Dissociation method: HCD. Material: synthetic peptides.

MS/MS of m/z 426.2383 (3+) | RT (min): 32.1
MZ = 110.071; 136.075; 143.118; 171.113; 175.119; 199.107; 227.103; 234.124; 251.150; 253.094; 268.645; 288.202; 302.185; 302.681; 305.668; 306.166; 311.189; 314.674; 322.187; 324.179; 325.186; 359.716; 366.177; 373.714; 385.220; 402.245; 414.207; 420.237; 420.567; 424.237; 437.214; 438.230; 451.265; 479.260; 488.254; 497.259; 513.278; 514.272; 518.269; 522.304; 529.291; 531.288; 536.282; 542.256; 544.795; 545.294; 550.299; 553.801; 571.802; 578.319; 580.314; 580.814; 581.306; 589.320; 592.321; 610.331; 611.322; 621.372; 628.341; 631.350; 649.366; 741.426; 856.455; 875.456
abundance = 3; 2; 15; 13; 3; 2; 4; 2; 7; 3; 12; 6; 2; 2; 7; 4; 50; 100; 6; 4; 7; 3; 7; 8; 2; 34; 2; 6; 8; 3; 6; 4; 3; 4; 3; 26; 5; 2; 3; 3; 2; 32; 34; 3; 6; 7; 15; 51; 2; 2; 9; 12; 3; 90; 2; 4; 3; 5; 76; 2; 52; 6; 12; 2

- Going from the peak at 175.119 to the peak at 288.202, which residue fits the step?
  The difference is 113.083, which corresponds to leucine or isoleucine (L/I), residue mass 113.084.

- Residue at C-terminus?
  R, arginine.

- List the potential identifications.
  VALHDLPENLR
Estimated probability: 0.99

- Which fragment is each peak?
  110.071 -> Imm-H; 143.118 -> a2; 171.113 -> b2; 175.119 -> y1; 199.107 -> int(PE-CO); 227.103 -> int(PE); 251.150 -> int(LH); 253.094 -> int(HD); 268.645 -> b5++; 288.202 -> y2; 305.668 -> y5-H2O++; 314.674 -> y5++; 322.187 -> int(ALH); 325.186 -> b6++; 366.177 -> int(LHD); 373.714 -> b7++; 385.220 -> y3-NH3; 402.245 -> y3; 420.237 -> parent-H2O+++; 420.567 -> parent-NH3+++; 437.214 -> int(ALHD); 438.230 -> b8++; 479.260 -> int(LHDL); 488.254 -> y8-H2O++; 497.259 -> y8++; 513.278 -> y4-H2O; 518.269 -> b5-H2O; 531.288 -> y4; 536.282 -> b5; 544.795 -> y9-H2O++; 545.294 -> y9-H2O++ isotope; 553.801 -> y9++; 580.314 -> y10-H2O++; 580.814 -> y10-H2O++ isotope; 589.320 -> y10++; 610.331 -> y5-H2O; 621.372 -> a6; 628.341 -> y5; 631.350 -> b6-H2O; 649.366 -> b6; 741.426 -> y6; 856.455 -> y7; 875.456 -> b8

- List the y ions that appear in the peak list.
  y1, y2, y3, y4, y5, y6, y7, y8, y9 and y10.

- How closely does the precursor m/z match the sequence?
  Calculation gives m/z 426.2385, hence an error of -0.4 ppm.

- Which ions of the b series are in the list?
  b2, b5, b6, b7 and b8.

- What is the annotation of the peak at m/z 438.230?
  m/z 438.230 is b8++: the first 8 residues (VALHDLPE), charge 2+.